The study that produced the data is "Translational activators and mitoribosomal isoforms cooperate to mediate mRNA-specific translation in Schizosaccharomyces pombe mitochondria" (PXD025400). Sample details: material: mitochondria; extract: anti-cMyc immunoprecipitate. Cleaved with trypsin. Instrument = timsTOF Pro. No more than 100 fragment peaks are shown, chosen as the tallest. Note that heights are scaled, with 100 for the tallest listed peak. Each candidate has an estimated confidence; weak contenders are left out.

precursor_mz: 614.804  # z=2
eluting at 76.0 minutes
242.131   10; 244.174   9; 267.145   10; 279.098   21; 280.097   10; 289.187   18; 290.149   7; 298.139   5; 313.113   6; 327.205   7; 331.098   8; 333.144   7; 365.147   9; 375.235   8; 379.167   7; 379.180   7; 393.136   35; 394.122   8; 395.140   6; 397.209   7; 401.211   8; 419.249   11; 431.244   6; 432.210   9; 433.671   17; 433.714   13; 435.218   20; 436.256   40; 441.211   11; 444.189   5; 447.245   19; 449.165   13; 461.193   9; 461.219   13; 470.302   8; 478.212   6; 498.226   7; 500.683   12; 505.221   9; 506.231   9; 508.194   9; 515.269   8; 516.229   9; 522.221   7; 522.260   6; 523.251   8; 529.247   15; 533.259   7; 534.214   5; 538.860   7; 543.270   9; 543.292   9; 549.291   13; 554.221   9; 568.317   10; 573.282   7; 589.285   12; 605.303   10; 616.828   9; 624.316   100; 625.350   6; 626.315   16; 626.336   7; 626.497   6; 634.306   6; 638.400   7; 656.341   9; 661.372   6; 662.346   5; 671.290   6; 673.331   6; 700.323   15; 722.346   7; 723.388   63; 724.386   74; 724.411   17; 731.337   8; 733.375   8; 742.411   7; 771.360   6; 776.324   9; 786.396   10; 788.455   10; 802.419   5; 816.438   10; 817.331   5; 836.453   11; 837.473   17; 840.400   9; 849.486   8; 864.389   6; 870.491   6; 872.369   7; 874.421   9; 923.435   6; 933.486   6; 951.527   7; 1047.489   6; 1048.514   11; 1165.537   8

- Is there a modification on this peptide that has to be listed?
  None.

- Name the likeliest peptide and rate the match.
  1. YDNLVGMFAAK | 0.99

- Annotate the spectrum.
  624.316 -> y(6)+ | 723.388 -> y(7)+ | 436.256 -> y(4)+ | 393.136 -> b(3)+ | 279.098 -> b(2)+ | 289.187 -> y(3)+ | 1048.514 -> y(10)-NH3+ | 605.303 -> b(5)+ | 506.231 -> b(4)+ | 365.147 -> a(3)+ | 776.324 -> b(7)-NH3+ | 327.205 -> internal NLV | 290.149 -> internal FAA | 933.486 -> y(9)-NH3+

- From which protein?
  Histidine--tRNA ligase, mitochondrial (hts1, O43011), residues 413 to 423.

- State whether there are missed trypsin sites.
  Missed sites: 0.

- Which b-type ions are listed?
  b2, b3, b4 and b5.

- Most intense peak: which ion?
  The ion y(6)+ gives the peak at m/z 624.316; it corresponds to the last 6 residues (GMFAAK), charge 1+.